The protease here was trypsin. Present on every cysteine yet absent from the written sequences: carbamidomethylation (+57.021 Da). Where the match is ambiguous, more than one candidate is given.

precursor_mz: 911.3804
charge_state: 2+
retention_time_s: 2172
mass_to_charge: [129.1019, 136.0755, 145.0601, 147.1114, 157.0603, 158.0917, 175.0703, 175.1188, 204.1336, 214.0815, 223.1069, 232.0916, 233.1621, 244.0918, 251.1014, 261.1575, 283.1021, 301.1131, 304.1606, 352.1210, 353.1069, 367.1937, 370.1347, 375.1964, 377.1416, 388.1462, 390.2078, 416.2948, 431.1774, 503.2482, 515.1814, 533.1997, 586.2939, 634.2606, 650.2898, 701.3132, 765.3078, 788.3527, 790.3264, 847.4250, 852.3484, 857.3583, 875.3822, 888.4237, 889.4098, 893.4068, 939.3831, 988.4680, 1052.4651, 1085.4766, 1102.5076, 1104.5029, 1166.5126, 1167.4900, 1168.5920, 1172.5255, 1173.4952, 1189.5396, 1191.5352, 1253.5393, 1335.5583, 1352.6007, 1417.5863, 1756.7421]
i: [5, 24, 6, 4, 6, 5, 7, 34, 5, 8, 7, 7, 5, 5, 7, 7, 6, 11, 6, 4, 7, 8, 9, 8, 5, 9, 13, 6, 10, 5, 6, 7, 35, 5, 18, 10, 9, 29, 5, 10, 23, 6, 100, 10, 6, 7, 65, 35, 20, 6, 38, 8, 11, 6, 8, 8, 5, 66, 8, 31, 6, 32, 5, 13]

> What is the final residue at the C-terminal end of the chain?
Arginine (R)

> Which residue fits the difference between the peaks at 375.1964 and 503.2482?
Measured gap 128.0518 versus residue mass 128.0586: a match to glutamine (Q).

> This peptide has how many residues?
It has 17 residues.

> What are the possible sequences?
SSSGSYSNLSSDM[Oxidation]QAER
Probability correct: 0.99

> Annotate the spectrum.
y8-CH4SO (875.3822), y11-CH4SO (1189.5396), y8 (939.3831), y10-CH4SO (1102.5076), y9-CH4SO (988.4680), y5-CH4SO (586.2939), y1 (175.1188), y12-CH4SO (1352.6007), y11 (1253.5393), y7-CH4SO (788.3527), Imm-Y (136.0755), y7 (852.3484), y9 (1052.4651), y5 (650.2898), b4-H2O (301.1131), y10 (1166.5126), b5-H2O (388.1462), y6 (765.3078), internal SSG-H2O (214.0815), y3 (375.1964), internal SSG (232.0916), b2 (175.0703), y2 (304.1606), b2-H2O (157.0603), b3-H2O (244.0918), y4 (503.2482), y1-NH3 (158.0917)